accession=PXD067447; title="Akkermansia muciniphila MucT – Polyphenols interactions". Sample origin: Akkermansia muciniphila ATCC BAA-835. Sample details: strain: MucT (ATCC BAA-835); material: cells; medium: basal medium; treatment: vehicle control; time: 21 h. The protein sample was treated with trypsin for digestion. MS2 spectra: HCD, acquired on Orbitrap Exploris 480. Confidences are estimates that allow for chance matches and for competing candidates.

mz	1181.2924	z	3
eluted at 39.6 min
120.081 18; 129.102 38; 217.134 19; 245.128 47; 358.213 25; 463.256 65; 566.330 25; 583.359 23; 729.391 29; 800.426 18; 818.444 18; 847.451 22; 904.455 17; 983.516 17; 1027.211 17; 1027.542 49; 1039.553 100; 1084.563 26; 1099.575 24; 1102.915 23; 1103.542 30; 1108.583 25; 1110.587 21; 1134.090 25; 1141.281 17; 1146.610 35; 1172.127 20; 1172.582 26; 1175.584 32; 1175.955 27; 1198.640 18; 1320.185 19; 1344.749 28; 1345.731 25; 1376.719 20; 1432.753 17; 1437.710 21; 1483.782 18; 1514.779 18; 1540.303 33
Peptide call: KVLNQPATTMIFPGHGPYTNVKNELLTNPFIS (confidence 90%)
Elemental formula: C162H253N41O46S | Calculated monoisotopic mass: 3540.8439 Da | Precursor error: +3.2 ppm | Share of listed intensity explained: 34% | Bond coverage: 8 of 31 | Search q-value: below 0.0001 | Precursor neutral mass: 3540.855 Da | Residues the ladder does not order: K1-Q5, P6-M10, I11-F12, P13-H15, G16-T19, N20-V21, K22-L26, T27-N28, P29-S32
Interpreted peaks:
120.081 18 "immonium F"; 129.102 38 "?"; 217.134 19 "?"; 245.128 47 "?"; 358.213 25 "int IFP"; 463.256 65 "y4"; 566.330 25 "b5-NH3"; 583.359 23 "b5"; 729.391 29 "?"; 800.426 18 "?"; 818.444 18 "b15^2+"; 847.451 22 "?"; 904.455 17 "?"; 983.516 17 "?"; 1027.211 17 "?"; 1027.542 49 "b19^2+"; 1039.553 100 "?"; 1084.563 26 "b10"; 1099.575 24 "y20^2+"; 1102.915 23 "?"; 1103.542 30 "?"; 1108.583 25 "?"; 1110.587 21 "?"; 1134.090 25 "b21^2+"; 1141.281 17 "?"; 1146.610 35 "?"; 1172.127 20 "?"; 1172.582 26 "?"; 1175.584 32 "?"; 1175.955 27 "?"; 1198.640 18 "?"; 1320.185 19 "?"; 1344.749 28 "b12"; 1345.731 25 "?"; 1376.719 20 "?"; 1432.753 17 "b26^2+"; 1437.710 21 "?"; 1483.782 18 "?"; 1514.779 18 "?"; 1540.303 33 "b28^2+"